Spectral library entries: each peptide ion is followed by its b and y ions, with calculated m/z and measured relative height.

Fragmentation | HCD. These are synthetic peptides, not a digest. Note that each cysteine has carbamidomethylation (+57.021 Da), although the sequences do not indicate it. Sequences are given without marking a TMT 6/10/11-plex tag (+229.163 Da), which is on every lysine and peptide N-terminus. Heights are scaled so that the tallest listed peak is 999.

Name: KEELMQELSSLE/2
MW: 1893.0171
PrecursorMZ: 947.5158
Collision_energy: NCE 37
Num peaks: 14
148.060 80 y1
261.145 130 y2
348.177 10 y3
435.209 10 y4
587.428 50 b1
609.352 589 b6^2
673.873 999 b7^2
730.415 240 b8^2
773.931 90 b9^2
845.513 70 b3
958.597 70 b4
1089.638 70 b5
1217.696 30 b6
1346.739 20 b7

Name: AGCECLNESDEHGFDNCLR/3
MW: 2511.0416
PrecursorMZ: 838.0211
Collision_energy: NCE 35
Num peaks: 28
175.119 250 y1
288.203 50 y2
301.207 100 b1
358.229 90 b2
448.234 30 y3
509.730 280 y8^2
518.259 240 b3
562.277 470 y4
574.251 30 y9^2
647.302 440 b4
677.304 140 y5
807.333 539 b5
824.372 220 y6
844.846 80 b13^2
881.393 999 y7
920.417 240 b6
975.893 50 b15^2
1018.452 310 y8
1034.460 220 b7
1147.495 160 y9
1163.502 130 b8
1250.534 40 b9
1262.522 80 y10
1349.554 190 y11
1365.561 270 b10
1478.596 70 y12
1494.604 120 b11
1592.639 80 y13

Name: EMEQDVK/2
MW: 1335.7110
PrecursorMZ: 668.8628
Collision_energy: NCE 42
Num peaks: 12
359.213 759 b1
376.276 769 y1
475.344 939 y2
490.253 300 b2
590.371 160 y3
619.296 350 b3
718.430 190 y4
747.354 190 b4
847.472 100 y5
862.381 999 b5
961.450 170 b6
978.513 170 y6

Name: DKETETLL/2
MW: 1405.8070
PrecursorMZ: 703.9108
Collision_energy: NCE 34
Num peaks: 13
132.102 20 y1
245.186 60 y2
345.197 190 b1
466.776 160 b4^2
531.298 779 b5^2
581.821 999 b6^2
638.363 390 b7^2
702.455 10 b2
831.498 20 b3
932.545 20 b4
1061.588 50 b5
1062.624 60 y7
1162.636 30 b6